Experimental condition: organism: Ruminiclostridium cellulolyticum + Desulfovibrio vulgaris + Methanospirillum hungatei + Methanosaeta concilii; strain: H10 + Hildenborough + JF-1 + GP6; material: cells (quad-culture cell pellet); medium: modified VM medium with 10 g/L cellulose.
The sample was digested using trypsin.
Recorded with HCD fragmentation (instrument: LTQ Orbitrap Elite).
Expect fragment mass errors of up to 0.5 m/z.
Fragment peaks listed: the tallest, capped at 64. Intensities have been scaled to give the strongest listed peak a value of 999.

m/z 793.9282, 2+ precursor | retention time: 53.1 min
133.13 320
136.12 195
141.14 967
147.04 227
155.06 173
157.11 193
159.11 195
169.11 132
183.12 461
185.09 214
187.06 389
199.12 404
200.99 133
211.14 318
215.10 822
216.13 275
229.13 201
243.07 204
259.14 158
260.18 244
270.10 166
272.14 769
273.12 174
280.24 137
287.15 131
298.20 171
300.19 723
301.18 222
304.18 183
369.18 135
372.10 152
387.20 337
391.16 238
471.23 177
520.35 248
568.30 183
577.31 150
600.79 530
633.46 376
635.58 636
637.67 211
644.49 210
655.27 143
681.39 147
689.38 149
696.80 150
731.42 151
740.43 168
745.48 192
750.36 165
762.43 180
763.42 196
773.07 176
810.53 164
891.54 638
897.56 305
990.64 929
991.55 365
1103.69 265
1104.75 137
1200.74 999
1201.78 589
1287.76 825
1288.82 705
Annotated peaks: y10 at 1200.74, y8 at 990.64, y11 at 1287.76, a2 at 272.14, b2 at 300.19, y11 isotope at 1288.82, y7 at 891.54, y10 isotope at 1201.78, y10++ at 600.79, y5 at 633.46, y8 isotope at 991.55, b3 at 387.20, y9 at 1103.69, y4 at 520.35, y2 at 260.18, y1 at 147.04, y11++ at 644.49, Imm-W at 159.11, y6-NH3 at 745.48, y6 at 762.43, y9 isotope at 1104.75, b3-H2O at 369.18
Best hit: LWSPIVEEIEMLK [0.99]
Chemical formula: C74H119N15O21S
Theoretical neutral mass: 1585.8426 Da
Error: -0.5 ppm
Intensity explained: 49%
Backbone bonds with an ion: 10 of 12
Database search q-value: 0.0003
Source protein: Glycerol-3-phosphate dehydrogenase [NAD(P)+] (gpsA, B8I440)
Protein positions: 30-42
Measured neutral mass: 1585.842 Da
Residues the ladder does not order: L1-W2, E10-M11